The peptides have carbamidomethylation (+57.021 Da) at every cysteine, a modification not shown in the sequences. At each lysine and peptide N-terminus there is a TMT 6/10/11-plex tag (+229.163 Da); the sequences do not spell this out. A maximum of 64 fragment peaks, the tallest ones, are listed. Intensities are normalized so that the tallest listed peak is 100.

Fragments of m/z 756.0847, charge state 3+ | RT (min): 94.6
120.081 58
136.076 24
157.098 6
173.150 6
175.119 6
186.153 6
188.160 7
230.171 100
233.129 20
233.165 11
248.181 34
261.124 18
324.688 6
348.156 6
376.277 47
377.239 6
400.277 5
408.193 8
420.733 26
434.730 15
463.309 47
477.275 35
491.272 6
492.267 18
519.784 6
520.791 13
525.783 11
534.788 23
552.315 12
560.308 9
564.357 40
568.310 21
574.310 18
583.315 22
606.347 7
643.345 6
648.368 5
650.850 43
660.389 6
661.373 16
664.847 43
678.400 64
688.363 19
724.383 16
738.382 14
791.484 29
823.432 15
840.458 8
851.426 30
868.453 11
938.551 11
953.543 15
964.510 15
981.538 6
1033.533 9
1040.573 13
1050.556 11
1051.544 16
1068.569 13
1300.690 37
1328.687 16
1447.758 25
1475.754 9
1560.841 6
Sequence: FDRGYISPYFINTSK
Est. probability: 99%
Lower-ranked matches: none
Modifications: only the fixed ones
Elemental formula: C101[13C]8H162N22[15N]2O28
Share of listed intensity explained: 75%
Bond coverage: 13 of 14
From protein: 60 kDa heat shock protein, mitochondrial (Hspd1, P63038)
Observed mass: 2265.232 Da
Peak labels:
230.171 whole tag
678.400 y4
120.081 imm(F)
376.277 y1
463.309 y2
664.847 b9 2+
564.357 y3
1300.690 a9
851.426 b5-NH3
791.484 y5
1447.758 a10
136.076 imm(Y)
534.788 b7 2+
583.315 b8 2+
233.129 internal PY-CO
688.363 b4-NH3
261.124 internal PY
492.267 b2
574.310 b8-H2O 2+
1051.544 b7-NH3
1328.687 b9
661.373 y4-NH3
953.543 a6
434.730 b5 2+
964.510 b6-NH3
738.382 b10 2+
1068.569 b7
1040.573 a7
868.453 b5
938.551 y6
1050.556 b7-H2O
525.783 b7-H2O 2+
1475.754 b10
840.458 a5
408.193 internal PYF
324.688 b3 2+
981.538 b6
491.272 b6 2+
660.389 y4-H2O
348.156 internal SPY
377.239 b1
648.368 b3

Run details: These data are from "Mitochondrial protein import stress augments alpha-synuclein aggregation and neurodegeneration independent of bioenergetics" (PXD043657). The sample under study is from Mus musculus. Experimental condition: material: spinal cord, Triton X-100 insoluble fraction; extract: 0.5% Triton X-100 insoluble fraction. The protein sample was treated with trypsin for digestion. Mass spectrometer: Orbitrap Fusion Lumos.